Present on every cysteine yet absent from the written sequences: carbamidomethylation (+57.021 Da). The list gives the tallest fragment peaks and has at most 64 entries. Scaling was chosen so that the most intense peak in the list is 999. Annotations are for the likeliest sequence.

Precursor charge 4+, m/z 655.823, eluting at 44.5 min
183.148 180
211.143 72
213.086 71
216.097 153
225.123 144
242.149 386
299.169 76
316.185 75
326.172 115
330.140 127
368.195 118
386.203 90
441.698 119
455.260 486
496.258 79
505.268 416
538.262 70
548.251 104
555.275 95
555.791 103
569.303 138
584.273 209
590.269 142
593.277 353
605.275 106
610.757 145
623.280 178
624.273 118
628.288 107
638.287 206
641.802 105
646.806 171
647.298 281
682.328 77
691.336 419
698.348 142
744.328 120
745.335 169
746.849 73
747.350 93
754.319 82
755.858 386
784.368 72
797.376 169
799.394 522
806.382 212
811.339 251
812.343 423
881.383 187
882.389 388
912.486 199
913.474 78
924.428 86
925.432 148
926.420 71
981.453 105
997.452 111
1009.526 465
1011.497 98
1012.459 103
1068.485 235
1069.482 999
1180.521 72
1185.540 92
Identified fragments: 799.394 -> y7, 455.260 -> y4, 1009.526 -> y9, 691.336 -> b12^2, 505.268 -> y9^2, 755.858 -> b13^2, 593.277 -> b10^2, 806.382 -> b14^2, 584.273 -> b10-H2O^2, 912.486 -> y8, 183.148 -> int(PL-CO), 797.376 -> b14-H2O^2, 925.432 -> y17-H2O^2, 698.348 -> y6, 569.303 -> y5, 368.195 -> b6-H2O^2, 326.172 -> int(PVE), 641.802 -> b11^2, 555.791 -> y10^2, 555.275 -> int(PLTEN), 747.350 -> b13-NH3^2, 1185.540 -> b10, 496.258 -> y9-H2O^2, 682.328 -> b12-H2O^2, 746.849 -> b13-H2O^2, 211.143 -> int(PL)
Peptide matches:
1) RPNKQEESESPVETPLTENPPNK	0.90
Modifications: none
Elemental formula: C110H178N32O42
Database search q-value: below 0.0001
Source protein: non-specific serine/threonine protein kinase (Srpk1, A0A9J7F0Y2)
Location: 354-376
Organism: Cricetulus griseus
Stretches of unproven order: R1-S10, P20-K23
Probable co-eluting peptide: LQGSIGMGTCASK (2+, m/z 655.32): 242.149 -> b2, 299.169 -> b3, 386.203 -> b4, 623.280 -> y6, 754.319 -> y7, 811.339 -> y8, 924.428 -> y9, 1068.485 -> y11

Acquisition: Sample species: Cricetulus griseus. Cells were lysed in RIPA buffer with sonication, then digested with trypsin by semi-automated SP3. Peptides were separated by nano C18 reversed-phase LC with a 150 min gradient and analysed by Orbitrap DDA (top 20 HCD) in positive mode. Conditions of this sample: strain: CHO-K1 (monoclonal antibody producing); material: cells; medium: SFM-II; treatment: 37 °C (no shift). Digestion: trypsin. Tandem mass spectra were obtained on Orbitrap Eclipse by means of HCD fragmentation.